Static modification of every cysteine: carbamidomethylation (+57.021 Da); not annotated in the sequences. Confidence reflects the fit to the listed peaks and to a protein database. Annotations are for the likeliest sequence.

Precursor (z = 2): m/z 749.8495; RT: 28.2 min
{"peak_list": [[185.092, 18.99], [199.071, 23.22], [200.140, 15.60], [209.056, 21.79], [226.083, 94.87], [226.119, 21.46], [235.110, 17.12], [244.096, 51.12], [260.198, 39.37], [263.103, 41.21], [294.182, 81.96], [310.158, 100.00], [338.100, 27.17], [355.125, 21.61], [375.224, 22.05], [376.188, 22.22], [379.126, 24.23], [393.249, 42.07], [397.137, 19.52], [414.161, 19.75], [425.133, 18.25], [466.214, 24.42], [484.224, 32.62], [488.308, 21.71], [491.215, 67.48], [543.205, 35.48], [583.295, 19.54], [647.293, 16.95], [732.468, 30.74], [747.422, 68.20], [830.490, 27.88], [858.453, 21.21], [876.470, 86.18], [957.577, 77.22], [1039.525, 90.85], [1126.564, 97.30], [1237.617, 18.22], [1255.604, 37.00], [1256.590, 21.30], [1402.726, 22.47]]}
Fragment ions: 294.182 = y2, 393.249 = y3, 747.422 = y4, 876.470 = y5, 1039.525 = y6, 1126.564 = y7, 1255.604 = y8, 244.096 = b2, 858.453 = y5-H2O, 226.083 = b2-H2O, 355.125 = b3-H2O, 466.214 = EK(+226.08)-H2O internal, 484.224 = EK(+226.08) internal, 583.295 = EK(+226.08)V internal
Putative IDs:
- ENESYEK(+226.08)VFK	0.90
Modified residues: biotinylation on K7; Molecular formula: C67H99N15O22S; Monoisotopic mass: 1497.6810 Da; Mass error: +2.3 ppm; Share of listed intensity explained: 49%; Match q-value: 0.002; Order not shown by the fragments: E1-N2, F9-K10

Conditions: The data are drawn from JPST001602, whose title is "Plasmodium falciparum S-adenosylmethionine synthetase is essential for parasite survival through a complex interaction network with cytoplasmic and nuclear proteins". Conditions of this sample: organism: Plasmodium falciparum; strain: NF54; extract: streptavidin pull-down of biotinylated proteins; method: nanoLC-MS/MS Orbitrap Exploris 480 DDA positive mode. The proteins underwent trypsin digestion. Fragmentation = HCD.